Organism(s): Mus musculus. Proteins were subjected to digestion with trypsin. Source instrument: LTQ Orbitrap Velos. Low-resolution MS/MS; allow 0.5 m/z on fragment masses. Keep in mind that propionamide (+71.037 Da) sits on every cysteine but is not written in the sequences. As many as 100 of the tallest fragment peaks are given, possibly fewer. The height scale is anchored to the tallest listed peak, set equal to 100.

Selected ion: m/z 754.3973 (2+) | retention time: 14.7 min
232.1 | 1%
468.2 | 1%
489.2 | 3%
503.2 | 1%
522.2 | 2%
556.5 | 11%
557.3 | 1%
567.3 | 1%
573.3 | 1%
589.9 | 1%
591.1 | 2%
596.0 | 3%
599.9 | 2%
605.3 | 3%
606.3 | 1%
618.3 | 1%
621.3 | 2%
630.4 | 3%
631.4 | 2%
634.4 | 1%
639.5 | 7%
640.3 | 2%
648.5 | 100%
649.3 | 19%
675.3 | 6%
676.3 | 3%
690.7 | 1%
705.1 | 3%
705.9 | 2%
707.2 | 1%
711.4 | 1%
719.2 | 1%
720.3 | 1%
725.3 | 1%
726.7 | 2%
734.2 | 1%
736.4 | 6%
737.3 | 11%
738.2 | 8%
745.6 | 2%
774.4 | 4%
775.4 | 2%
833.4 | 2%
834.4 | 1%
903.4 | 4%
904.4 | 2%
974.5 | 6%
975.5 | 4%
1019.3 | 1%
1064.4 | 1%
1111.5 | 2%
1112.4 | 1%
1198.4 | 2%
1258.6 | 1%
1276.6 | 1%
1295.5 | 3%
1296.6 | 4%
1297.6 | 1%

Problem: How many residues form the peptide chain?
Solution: 14 amino acid residues.

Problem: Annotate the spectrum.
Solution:
ion	m/z
y4	489.2
y10(2+)	556.5
y11(2+)	599.9
b6	605.3
b6+i	606.3
y12(2+)	648.5
y6	675.3
y6+i	676.3
y13(2+)	705.1
y7	774.4
y7+i	775.4
b8	833.4
b8+i	834.4
y8	903.4
y8+i	904.4
y9	974.5
y9+i	975.5
y10	1111.5
y10+i	1112.4
b12	1276.6
y12	1295.5

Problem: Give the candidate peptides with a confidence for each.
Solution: VLPSHAEVGEKEGR
Confidence in the match: 0.99
Next best: none

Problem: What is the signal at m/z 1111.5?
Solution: m/z 1111.5 is labelled y10, which refers to the last 10 residues (HAEVGEKEGR), charge 1+.

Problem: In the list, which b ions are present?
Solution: b6, b8 and b12.

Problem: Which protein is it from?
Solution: Msx2-interacting protein (Spen, Q62504), residues 961 to 974.

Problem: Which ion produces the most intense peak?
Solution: mz=648.5; ion=y12(2+); description=the last 12 residues (PSHAEVGEKEGR), charge 2+